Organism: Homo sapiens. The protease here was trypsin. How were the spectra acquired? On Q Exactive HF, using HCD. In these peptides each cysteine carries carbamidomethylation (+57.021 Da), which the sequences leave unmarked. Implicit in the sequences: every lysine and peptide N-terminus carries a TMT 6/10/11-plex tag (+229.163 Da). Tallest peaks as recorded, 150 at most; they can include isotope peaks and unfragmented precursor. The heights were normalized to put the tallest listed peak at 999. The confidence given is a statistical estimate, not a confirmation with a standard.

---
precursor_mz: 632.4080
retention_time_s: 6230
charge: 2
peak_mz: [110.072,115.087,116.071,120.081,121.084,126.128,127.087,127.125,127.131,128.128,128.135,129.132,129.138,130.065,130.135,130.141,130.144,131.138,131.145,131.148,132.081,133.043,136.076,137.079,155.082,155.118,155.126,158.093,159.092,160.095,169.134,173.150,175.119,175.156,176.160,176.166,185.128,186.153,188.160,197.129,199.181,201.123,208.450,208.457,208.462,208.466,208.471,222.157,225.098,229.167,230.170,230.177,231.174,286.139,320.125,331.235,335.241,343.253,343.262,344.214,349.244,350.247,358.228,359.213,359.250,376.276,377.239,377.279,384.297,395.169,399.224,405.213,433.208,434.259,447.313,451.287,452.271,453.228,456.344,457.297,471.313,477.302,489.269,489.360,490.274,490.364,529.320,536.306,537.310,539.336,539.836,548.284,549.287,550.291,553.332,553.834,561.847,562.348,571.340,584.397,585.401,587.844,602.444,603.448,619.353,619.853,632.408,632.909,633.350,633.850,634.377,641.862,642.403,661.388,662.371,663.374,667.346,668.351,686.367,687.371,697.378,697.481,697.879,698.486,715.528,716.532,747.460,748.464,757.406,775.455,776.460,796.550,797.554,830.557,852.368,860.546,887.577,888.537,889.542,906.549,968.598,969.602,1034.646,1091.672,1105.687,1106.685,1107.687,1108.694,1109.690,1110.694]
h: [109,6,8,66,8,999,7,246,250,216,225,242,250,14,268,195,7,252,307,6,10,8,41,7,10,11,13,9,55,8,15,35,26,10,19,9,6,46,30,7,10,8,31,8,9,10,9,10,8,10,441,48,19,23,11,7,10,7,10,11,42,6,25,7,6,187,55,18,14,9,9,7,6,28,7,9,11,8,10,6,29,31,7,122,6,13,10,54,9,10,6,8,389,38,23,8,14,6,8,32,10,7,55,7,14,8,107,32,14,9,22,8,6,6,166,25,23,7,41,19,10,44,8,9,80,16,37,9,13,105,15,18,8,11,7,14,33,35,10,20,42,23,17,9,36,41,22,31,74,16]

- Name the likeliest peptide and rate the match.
  1. FGDLILK (fairly confident, 95%)

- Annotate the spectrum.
  120.08 [imm. F]; 121.08 [imm. F M+1]; 126.13 [tag reporter]; 127.13 [tag reporter]; 127.13 [tag reporter]; 128.13 [tag reporter]; 128.14 [tag reporter]; 129.13 [tag reporter]; 129.14 [tag reporter]; 130.14 [tag reporter]; 130.14 [tag reporter]; 130.14 [tag reporter]; 131.14 [tag reporter]; 131.15 [tag reporter]; 131.15 [tag reporter]; 230.17 [whole tag]; 231.17 [whole tag M+1]; 286.14 [int GDL]; 349.24 [a1+]; 350.25 [a1+ M+1]; 359.25 [y1-NH3+]; 376.28 [y1+]; 377.24 [b1+]; 377.28 [y1+ M+1]; 399.22 [int GDLI]; 434.26 [b2+]; 489.36 [y2+]; 490.36 [y2+ M+1]; 549.29 [b3+]; 550.29 [b3+ M+1]; 602.44 [y3+]; 603.45 [y3+ M+1]; 632.41 [parent++]; 632.91 [parent++ M+1]; 634.38 [a4+]; 662.37 [b4+]; 663.37 [b4+ M+1]; 715.53 [y4+]; 716.53 [y4+ M+1]; 747.46 [a5+]; 748.46 [a5+ M+1]; 775.46 [b5+]; 776.46 [b5+ M+1]; 830.56 [y5+]; 860.55 [a6+]; 887.58 [y6+]; 888.54 [b6+]; 889.54 [b6+ M+1]

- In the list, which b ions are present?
  b1, b2, b3, b4, b5 and b6.

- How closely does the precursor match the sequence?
  Taking 632.4075 as the calculated m/z, the error equals +0.8 ppm.

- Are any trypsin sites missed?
  Missed sites: 0.